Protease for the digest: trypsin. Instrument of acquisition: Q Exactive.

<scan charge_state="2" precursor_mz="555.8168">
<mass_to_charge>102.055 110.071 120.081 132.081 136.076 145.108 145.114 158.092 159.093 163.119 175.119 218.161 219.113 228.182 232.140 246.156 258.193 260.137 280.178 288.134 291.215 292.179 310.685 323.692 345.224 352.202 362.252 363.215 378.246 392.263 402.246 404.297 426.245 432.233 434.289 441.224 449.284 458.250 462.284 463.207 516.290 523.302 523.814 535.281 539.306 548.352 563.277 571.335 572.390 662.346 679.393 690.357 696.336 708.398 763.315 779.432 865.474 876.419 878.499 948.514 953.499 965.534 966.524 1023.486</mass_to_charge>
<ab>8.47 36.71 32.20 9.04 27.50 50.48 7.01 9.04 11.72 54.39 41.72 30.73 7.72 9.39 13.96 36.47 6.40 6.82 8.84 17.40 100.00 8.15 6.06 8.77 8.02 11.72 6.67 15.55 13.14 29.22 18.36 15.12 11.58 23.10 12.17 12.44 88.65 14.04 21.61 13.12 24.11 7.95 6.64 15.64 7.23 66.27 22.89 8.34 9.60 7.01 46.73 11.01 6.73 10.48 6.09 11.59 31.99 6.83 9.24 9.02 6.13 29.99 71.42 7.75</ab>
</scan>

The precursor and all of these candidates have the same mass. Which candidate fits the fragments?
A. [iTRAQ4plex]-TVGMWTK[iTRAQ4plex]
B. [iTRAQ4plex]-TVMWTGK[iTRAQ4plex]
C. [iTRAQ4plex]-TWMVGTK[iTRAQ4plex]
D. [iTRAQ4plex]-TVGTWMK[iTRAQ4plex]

Candidate C: [iTRAQ4plex]-TWMVGTK[iTRAQ4plex]. Matched b and y ions: 6 for A, 6 for B, 10 for C and 5 for D.

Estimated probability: 99%
Fragment ions: intact tag (145.108) | immonium W (159.093) | a1 (218.161) | b1 (246.156) | y1 (291.215) | y2 (392.263) | b2 (432.233) | y3 (449.284) | a3 (535.281) | y4 (548.352) | b3 (563.277) | b4 (662.346) | y5 (679.393) | y6 (865.474)